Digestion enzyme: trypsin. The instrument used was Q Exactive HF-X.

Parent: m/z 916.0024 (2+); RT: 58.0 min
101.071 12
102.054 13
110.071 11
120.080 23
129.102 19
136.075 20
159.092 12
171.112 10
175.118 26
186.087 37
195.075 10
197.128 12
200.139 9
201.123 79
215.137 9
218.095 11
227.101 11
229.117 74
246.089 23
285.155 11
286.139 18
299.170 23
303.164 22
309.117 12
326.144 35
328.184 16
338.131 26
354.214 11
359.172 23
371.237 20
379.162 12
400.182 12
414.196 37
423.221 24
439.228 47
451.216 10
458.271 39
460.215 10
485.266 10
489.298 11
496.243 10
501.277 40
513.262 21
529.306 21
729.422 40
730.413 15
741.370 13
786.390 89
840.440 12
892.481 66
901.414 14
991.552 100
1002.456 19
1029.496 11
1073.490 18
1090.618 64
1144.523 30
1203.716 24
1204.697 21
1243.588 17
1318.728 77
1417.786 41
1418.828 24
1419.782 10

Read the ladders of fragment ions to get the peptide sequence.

Since the precursor at m/z 916.0024 has charge 2+, its neutral mass is 1829.990 Da.

The y series is read from the C-terminus and starts from water plus a proton (19.018):
y1 175.118: +156.100 = R
y3 371.237: +196.119 = a gap that could be P + V
y4 458.271: +87.034 = S
y5 529.306: +71.035 = A
y7 729.422: +200.116 = a gap that could be L/I + S, or T + V
y8 892.481: +163.059 = Y
y9 991.552: +99.071 = V
y10 1090.618: +99.066 = V
y11 1203.716: +113.098 = L/I
y12 1318.728: +115.012 = D
y13 1417.786: +99.058 = V
The gap from the last y ion to the whole peptide (MH+) is 413.21, which corresponds to a gap that this step does not resolve

In the b series, reading runs from the N-terminus and begins at a proton (1.007):
b2 229.117: +228.110 = a gap that could be D + L/I, or E + V, or M + P
b3 286.139: +57.022 = G
b4 414.196: +128.057 = Q
b5 513.262: +99.066 = V
b7 741.370: +228.108 = a gap that could be D + L/I, or E + V, or M + P
b8 840.440: +99.070 = V

Reading, N- to C-terminus: <gap 228.110>GQVDLVVY<gap 200.116>AS<gap 196.119>R (unresolved stretches are given as masses). L is written for L/I.

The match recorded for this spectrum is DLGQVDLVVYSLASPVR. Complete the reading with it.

The gap of 228.110 is DL, calculated 228.111.
The gap of 200.116 is SL, calculated 200.116.
The gap of 196.119 is PV, calculated 196.121.
Its calculated mass is 1829.989 Da, and the precursor gives 1829.990.

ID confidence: very strong
What each peak is: 991.552 [y9], 201.123 [a2], 1318.728 [y12], 229.117 [b2], 892.481 [y8], 1090.618 [y10], 1417.786 [y13], 729.422 [y7], 458.271 [y4], 186.087 [int. GQ], 414.196 [b4], 175.118 [y1], 1203.716 [y11], 299.170 [int. LGQ], 513.262 [b5], 529.306 [y5], 136.075 [imm(Y)], 371.237 [y3], 286.139 [b3], 328.184 [int. VDL], 741.370 [b7], 400.182 [int. GQVD], 101.071 [imm(Q)], 840.440 [b8], 197.128 [int. PV], 354.214 [y3-NH3], 285.155 [int. GQV], 171.112 [int. LG], 485.266 [a5], 496.243 [b5-NH3]